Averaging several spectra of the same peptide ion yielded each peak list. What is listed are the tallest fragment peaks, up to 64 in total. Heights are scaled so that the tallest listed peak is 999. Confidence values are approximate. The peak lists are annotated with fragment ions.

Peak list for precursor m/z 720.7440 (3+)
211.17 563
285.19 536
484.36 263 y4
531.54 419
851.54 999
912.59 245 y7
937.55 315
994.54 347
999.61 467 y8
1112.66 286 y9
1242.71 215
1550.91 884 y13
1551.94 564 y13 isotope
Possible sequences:
#1 ILLNGVPLVEISHQYLHSK (prob. 90%)
Mods: none | Calculated monoisotopic mass: 2159.2103 Da | Matched intensity: 44% | Cleavages seen: 5 of 18 | Order taken from the database: I1-V6, P7-E10, H13-Y15, L16-K19

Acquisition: The sample was obtained from Zea mays. Peptides were fragmented with HCD. Fragments were measured at unit resolution, so match them within 0.5 m/z.